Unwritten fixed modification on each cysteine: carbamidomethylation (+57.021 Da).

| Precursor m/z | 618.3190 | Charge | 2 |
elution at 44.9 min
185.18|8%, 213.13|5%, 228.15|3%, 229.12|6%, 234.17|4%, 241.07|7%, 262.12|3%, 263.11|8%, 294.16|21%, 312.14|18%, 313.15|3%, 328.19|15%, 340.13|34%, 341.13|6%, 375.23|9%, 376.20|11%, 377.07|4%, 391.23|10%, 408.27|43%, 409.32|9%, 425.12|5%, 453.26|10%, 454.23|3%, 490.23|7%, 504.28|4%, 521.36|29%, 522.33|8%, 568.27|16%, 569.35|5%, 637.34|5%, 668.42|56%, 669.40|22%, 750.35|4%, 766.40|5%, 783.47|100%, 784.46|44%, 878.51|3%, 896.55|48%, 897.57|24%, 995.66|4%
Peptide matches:
1. (-17.03)-QEVLDFINFK 99%
Calculated monoisotopic mass: 1234.6234 Da
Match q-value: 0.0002
Measured neutral mass: 1234.623 Da
Order not fixed by the main ion series: Q1-E2, F9-K10
Identified fragments: 294.16: y2, 408.27: y3, 521.36: y4, 668.42: y5, 783.47: y6, 896.55: y7, 995.66: y8, 241.07: b2, 340.13: b3, 453.26: b4, 568.27: b5, 391.23: y3-NH3, 504.28: y4-NH3, 766.40: y6-NH3, 878.51: y7-H2O, 213.13: a2, 312.14: a3, 409.32: y3 isotope, 454.23: b4 isotope, 522.33: y4 isotope, 569.35: b5 isotope, 669.40: y5 isotope, 784.46: y6 isotope, 897.57: y7 isotope

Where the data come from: Recorded for this sample: organism: enrichment culture (Acetobacterium wieringae and Comamonas sp.); material: cells; medium: H2/bicarbonate minimal medium; treatment: isoprene; time: 10 days. Digest: trypsin. MS2 spectra: HCD, acquired on Orbitrap Fusion Lumos. Fragments were measured at unit resolution, so match them within 0.5 m/z.